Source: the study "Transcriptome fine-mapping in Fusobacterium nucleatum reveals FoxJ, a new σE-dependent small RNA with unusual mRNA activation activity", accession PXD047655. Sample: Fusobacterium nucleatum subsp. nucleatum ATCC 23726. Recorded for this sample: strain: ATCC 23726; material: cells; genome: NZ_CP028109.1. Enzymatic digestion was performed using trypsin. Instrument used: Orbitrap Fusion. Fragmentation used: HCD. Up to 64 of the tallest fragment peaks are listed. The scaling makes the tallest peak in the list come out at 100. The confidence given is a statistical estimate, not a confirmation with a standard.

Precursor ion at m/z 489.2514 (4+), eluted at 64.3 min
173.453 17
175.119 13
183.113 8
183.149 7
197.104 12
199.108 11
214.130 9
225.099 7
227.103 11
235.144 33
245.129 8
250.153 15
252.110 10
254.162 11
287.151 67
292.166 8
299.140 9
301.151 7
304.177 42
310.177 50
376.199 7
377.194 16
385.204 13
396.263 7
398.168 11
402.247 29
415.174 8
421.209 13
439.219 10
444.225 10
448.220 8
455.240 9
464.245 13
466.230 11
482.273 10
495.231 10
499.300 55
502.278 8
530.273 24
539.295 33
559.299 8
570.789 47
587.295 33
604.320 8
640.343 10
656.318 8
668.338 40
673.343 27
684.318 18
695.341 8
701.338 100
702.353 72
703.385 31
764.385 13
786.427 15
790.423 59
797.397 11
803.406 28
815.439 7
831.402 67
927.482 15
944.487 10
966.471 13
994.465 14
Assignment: FRPEGNIYGRPIDEYK
Match confidence: 0.99
Mods: none
Monoisotopic mass: 1952.9745 Da
Error: +1.0 ppm
Intensity explained: 40%
Cleavages seen: 8 of 15
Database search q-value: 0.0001
Neutral mass: 1952.976 Da
Residues the ladder does not order: F1-R2, P3-E4, Y8-R10, P11-D13, Y15-K16
Peak annotations: 310.177 [y2], 439.219 [y3], 764.385 [y6], 570.789 [y9^2], 304.177 [b2], 530.273 [b4], 587.295 [b5], 701.338 [b6], 292.166 [y2-H2O], 421.209 [y3-H2O], 287.151 [b2-NH3], 684.318 [b6-NH3], 797.397 [b7-NH3], 502.278 [a4], 559.299 [a5], 673.343 [a6], 377.194 [internal YGR], 398.168 [internal PEGN], 448.220 [internal GNIY], 482.273 [internal RPID]
Probable second peptide in the scan: VYYNHSGFPGGIR (3+), giving 175.119 [y1], 402.247 [y4], 499.300 [y5], 790.423 [y8], 927.482 [y9]